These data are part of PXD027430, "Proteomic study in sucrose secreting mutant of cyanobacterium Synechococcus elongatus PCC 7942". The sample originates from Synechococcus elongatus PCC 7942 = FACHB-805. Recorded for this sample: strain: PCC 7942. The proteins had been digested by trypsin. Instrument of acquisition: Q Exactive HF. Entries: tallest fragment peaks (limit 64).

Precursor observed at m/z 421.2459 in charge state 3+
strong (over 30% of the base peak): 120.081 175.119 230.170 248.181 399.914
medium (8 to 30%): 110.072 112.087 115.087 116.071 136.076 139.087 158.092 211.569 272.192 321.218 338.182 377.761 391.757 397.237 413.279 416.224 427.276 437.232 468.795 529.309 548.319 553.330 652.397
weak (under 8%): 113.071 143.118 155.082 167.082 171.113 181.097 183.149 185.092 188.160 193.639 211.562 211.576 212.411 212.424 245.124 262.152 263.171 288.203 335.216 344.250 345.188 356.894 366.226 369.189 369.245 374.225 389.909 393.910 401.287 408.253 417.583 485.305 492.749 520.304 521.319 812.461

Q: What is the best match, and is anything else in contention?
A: (+229.16)-RPSVLAM(+15.99)SR, probability 0.99

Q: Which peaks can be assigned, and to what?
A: {"112.087": "immonium R-NH3", "158.092": "y1-NH3", "175.119": "y1", "193.639": "b1(2+)", "230.170": "intact tag", "245.124": "y2-NH3", "262.152": "y2", "335.216": "b4(2+)", "338.182": "y6-NH3(2+)", "345.188": "y3-CH4SO", "391.757": "b5(2+)", "399.914": "precursor-CH4SO(3+)", "416.224": "y4-CH4SO", "427.276": "b6(2+)", "529.309": "y5-CH4SO", "553.330": "b3-NH3", "652.397": "b4-NH3", "812.461": "y8-CH4SO"}

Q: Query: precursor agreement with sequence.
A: The deviation from the calculated m/z of 421.2465 is -1.3 ppm.

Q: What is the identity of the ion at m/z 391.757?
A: The ion b5(2+) accounts for m/z 391.757: the first 5 residues (RPSVL), charge 2+.